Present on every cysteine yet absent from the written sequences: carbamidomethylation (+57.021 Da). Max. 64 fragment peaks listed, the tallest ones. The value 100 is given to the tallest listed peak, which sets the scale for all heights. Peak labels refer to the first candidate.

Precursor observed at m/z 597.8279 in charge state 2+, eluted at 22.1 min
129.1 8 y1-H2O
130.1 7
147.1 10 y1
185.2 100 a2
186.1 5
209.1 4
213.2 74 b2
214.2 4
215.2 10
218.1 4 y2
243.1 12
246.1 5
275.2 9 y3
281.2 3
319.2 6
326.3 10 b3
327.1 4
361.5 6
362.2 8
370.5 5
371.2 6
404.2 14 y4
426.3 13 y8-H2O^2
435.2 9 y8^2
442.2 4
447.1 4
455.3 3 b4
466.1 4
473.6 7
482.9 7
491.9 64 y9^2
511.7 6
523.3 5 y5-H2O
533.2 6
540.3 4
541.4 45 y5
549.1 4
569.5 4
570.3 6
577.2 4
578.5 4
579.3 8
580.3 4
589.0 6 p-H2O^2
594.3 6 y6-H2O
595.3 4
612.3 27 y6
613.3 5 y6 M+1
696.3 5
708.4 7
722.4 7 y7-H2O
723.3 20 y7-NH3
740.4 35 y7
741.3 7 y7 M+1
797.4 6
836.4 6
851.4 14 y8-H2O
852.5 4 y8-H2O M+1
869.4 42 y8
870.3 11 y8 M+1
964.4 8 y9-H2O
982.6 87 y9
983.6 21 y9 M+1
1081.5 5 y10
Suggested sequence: IVLEQAHEGAK, probability 99%
Mods: none
Precursor mass error: +0.7 ppm
Bond coverage: 10 of 10
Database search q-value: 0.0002
Protein: DNA starvation/stationary phase protection protein (N4G62_00240, A0ABU5LKJ4)
Position in protein: 137-147
Order not fixed by the main ion series: none

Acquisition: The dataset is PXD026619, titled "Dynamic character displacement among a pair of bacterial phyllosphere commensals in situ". Organisms in this study: Rhizobium sp. Leaf68 and Sphingomonas sp. Leaf257. Peptides were generated by digestion with trypsin. How were the spectra acquired? On Orbitrap Fusion, using HCD. Fragment tolerance: 0.5 m/z.